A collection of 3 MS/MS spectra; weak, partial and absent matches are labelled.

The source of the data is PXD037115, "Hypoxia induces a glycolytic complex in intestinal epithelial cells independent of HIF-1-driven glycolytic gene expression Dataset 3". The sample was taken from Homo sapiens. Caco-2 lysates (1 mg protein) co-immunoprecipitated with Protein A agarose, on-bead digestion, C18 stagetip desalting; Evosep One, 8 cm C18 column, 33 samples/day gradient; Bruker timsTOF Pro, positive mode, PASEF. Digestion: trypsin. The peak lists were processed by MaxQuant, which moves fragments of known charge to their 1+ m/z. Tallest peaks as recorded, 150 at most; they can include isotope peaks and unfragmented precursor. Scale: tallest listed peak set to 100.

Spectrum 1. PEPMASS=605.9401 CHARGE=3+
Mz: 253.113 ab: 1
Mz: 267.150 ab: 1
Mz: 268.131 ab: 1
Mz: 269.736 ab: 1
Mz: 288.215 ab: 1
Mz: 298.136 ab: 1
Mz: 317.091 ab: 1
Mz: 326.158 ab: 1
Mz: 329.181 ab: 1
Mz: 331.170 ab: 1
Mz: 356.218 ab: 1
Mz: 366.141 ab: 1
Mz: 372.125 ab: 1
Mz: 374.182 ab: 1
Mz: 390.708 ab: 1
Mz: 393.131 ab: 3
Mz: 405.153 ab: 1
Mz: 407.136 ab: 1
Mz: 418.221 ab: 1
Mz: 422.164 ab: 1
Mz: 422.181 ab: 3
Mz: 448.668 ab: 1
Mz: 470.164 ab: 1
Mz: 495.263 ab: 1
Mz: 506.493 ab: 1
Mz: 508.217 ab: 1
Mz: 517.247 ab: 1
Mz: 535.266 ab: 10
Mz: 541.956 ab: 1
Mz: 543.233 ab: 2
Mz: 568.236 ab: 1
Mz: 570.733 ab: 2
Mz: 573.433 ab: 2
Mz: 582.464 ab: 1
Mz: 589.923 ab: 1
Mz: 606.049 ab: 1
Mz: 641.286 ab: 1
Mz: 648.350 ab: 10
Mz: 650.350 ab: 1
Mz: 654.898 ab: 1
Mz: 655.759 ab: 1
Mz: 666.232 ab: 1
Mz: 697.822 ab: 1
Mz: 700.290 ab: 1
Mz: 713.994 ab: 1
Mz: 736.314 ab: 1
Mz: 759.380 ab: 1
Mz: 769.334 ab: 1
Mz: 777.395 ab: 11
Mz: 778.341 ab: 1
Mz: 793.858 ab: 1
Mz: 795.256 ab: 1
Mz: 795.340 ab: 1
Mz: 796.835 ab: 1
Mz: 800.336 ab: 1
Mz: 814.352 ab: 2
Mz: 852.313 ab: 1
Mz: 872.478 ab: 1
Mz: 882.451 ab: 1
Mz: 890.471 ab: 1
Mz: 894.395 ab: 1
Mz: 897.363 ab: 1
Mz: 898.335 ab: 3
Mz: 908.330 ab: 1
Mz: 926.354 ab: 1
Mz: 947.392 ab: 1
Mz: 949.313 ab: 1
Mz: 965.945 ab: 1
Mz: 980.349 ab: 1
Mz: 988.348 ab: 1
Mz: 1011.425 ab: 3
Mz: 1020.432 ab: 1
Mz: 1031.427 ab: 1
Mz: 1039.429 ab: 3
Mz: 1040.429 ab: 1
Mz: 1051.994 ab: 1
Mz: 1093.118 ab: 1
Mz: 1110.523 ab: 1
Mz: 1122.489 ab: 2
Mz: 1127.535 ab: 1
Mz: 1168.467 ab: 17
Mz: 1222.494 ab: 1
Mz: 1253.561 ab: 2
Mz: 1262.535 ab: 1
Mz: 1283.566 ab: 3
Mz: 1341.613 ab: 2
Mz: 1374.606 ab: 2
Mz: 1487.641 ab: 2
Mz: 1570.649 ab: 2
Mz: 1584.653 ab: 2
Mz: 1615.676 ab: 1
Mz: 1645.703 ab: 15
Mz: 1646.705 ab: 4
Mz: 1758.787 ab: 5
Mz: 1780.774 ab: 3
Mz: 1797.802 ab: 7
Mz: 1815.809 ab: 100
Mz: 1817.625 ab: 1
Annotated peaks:
b4: 329.18
internal LIE: 356.22
y3-NH3: 405.15
y3: 422.18
y4: 535.27
y5: 648.35
y6-H2O: 759.38
y6: 777.40
y14-H2O++: 814.35
y7: 890.47
b9-H2O: 908.33
a10: 1011.43
b10: 1039.43
b10 isotope: 1040.43
b11: 1168.47
y12: 1487.64
y14: 1645.70
y14 isotope: 1646.71
y15: 1758.79
precursor: 1815.81
Candidate: GLGTDEDSLIEIIC(cam)SR with a calcium ion in place of two protons (+37.947 Da); the site is not settled [good, 90%]

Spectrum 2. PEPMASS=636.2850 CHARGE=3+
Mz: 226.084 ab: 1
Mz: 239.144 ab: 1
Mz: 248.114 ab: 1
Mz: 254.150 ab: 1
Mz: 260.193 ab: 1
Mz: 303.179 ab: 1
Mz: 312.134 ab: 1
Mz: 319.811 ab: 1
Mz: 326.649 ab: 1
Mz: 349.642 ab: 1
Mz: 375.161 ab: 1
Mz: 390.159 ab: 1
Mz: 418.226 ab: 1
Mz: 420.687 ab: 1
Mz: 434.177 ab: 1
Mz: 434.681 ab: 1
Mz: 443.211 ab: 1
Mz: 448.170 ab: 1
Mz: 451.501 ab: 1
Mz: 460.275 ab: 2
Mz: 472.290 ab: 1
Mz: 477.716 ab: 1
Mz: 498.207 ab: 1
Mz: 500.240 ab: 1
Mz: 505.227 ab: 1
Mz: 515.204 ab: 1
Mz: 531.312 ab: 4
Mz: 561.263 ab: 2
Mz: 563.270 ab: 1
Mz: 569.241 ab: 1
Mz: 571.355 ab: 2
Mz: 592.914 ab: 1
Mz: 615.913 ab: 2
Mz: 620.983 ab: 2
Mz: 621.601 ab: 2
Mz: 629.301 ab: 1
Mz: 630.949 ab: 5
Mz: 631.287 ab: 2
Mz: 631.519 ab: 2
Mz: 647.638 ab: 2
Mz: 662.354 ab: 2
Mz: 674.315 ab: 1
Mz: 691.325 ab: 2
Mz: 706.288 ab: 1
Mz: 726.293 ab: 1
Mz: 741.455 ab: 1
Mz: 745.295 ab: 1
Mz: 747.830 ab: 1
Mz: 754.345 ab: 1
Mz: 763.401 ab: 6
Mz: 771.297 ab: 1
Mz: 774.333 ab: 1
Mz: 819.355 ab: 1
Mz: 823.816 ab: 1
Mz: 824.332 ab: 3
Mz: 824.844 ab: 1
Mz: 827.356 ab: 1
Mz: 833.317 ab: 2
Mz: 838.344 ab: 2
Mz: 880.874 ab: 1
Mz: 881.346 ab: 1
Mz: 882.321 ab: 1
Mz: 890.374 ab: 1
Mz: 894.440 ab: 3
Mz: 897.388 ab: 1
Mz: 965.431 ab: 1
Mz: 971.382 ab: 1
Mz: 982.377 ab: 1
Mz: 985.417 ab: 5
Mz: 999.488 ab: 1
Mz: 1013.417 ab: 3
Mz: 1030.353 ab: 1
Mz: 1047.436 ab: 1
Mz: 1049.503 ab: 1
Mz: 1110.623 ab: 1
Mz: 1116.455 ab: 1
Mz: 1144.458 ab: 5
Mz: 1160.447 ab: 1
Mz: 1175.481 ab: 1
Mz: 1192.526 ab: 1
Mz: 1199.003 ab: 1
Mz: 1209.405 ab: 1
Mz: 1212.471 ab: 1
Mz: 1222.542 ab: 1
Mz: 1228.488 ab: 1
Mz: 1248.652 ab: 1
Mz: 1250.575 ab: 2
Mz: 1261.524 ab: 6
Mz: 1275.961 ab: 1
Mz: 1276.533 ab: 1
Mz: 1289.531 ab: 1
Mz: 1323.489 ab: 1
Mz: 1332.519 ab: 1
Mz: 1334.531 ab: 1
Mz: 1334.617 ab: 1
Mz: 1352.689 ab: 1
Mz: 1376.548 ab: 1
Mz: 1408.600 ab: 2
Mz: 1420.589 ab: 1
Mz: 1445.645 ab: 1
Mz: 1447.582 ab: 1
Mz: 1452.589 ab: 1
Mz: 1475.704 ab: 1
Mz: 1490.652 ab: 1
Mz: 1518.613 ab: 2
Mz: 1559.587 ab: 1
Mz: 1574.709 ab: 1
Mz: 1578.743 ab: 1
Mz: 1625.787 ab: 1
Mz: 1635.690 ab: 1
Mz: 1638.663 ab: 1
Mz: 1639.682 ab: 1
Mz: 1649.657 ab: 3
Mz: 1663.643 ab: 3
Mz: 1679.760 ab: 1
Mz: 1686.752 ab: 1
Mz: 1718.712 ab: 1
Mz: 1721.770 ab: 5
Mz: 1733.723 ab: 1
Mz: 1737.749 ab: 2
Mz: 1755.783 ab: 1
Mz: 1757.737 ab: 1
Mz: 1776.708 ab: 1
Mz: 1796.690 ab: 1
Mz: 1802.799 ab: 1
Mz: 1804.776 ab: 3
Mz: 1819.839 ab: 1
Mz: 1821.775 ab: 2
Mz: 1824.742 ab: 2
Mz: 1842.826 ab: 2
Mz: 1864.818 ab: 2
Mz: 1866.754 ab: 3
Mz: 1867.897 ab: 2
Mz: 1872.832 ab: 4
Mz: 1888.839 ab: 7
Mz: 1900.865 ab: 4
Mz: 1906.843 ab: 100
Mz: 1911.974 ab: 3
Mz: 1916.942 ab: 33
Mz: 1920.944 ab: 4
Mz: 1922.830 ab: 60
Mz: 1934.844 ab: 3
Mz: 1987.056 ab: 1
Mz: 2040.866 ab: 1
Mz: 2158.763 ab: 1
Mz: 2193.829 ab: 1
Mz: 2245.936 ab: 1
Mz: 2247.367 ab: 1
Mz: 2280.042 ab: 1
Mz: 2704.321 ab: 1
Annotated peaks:
y2: 260.19
y4: 460.28
b5: 500.24
y5: 531.31
y6: 662.35
y7: 763.40
y8: 894.44
b9: 1013.42
a10: 1116.46
b10: 1144.46
b11-NH3: 1228.49
b12: 1376.55
b13: 1447.58
b14: 1518.61
y15: 1721.77
precursor: 1906.84
Candidate: NATNVEQAFMTMAAEIK with a calcium ion in place of two protons (+37.947 Da); the site is not settled [tentative, 40%]

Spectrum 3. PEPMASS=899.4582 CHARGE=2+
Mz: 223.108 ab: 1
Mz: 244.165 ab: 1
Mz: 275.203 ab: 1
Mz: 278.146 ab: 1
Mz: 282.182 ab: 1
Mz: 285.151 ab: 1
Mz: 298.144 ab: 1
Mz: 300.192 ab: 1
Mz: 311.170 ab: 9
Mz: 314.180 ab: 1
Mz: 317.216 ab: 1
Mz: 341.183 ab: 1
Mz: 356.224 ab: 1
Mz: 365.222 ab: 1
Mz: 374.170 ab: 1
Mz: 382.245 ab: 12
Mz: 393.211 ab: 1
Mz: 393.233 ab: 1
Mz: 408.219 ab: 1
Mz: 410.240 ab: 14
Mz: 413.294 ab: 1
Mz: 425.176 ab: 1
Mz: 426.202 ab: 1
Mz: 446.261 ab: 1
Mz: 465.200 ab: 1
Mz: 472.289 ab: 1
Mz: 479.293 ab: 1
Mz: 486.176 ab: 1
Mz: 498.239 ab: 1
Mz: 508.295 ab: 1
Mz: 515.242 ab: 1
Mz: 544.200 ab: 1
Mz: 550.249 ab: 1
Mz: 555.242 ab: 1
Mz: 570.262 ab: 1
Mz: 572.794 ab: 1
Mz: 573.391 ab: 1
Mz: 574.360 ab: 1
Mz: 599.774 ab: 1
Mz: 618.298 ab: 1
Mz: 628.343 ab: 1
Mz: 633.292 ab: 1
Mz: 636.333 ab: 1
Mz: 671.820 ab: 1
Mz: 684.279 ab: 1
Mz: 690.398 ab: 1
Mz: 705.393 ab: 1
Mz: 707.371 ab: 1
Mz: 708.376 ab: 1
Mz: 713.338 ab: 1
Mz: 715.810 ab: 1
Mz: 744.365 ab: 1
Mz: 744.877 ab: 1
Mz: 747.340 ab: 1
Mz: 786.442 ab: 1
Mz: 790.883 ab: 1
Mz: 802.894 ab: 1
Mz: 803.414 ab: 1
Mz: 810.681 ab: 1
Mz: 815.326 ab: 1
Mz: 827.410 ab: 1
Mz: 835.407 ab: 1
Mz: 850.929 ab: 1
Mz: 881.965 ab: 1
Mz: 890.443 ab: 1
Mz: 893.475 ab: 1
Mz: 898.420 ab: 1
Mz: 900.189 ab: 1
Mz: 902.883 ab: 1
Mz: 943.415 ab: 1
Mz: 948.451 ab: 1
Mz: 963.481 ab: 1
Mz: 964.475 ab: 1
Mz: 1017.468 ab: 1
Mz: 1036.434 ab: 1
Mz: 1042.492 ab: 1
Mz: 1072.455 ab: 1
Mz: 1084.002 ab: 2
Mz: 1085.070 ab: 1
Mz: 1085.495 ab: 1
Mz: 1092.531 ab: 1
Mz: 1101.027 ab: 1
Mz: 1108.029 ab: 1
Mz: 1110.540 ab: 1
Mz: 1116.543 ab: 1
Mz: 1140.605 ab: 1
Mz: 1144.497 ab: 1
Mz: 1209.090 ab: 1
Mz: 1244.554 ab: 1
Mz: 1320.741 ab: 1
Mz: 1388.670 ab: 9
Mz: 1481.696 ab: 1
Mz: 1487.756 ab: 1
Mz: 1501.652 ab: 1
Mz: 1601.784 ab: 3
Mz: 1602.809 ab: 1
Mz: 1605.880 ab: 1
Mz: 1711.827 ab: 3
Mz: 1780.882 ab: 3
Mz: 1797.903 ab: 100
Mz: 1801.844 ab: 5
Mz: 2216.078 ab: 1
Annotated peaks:
y3-NH3: 300.19
b3: 311.17
y3: 317.22
a4: 382.25
b4-NH3: 393.21
b4: 410.24
y4: 446.26
internal PEAQE: 555.24
y5: 574.36
b6: 636.33
internal PEAQEE: 684.28
y6: 705.39
b7: 707.37
b14++: 790.88
y15++: 850.93
precursor-H2O++: 890.44
y8: 963.48
b9: 964.48
y12: 1388.67
b13: 1481.70
y14: 1601.78
precursor: 1797.90
Candidate: PVNVPEAQEEMKEVAK [good, 90%]